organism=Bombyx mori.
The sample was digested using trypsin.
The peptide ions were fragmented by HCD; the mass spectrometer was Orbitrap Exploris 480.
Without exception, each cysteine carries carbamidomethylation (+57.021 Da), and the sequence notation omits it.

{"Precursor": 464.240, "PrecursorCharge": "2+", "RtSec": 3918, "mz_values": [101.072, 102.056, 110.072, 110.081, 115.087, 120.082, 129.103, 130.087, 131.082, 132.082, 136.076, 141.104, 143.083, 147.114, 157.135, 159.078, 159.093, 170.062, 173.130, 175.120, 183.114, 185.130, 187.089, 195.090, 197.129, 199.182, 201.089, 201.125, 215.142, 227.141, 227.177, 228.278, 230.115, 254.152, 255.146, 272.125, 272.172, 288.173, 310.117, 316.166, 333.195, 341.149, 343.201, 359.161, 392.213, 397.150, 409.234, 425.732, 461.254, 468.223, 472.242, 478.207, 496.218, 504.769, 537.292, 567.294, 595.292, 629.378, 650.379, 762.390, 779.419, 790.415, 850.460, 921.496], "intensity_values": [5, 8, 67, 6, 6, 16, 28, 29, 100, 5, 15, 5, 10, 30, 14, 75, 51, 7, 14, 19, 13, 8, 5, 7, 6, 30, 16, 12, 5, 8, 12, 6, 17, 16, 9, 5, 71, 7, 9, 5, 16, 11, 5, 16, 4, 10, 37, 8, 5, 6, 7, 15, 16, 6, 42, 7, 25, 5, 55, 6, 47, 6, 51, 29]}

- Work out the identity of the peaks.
  147.114 [y1], 333.195 [y2], 790.415 [y7], 195.090 [b2], 310.117 [b3], 397.150 [b4], 496.218 [b5], 595.292 [b6], 129.103 [y1-H2O], 130.087 [y1-NH3], 316.166 [y2-NH3], 478.207 [b5-H2O], 468.223 [a5], 567.294 [a6], 359.161 [internal-GDSV], 110.072 [imm(H)], 159.093 [imm(W)]

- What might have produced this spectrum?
  HGDSVVWK
Estimated probability: 0.99

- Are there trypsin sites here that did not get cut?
  No.

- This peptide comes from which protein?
  Egg-specific protein (693022, Q17219), residues 125 to 132.

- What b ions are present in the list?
  b2, b3, b4, b5 and b6.

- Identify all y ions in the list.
  y1, y2 and y7.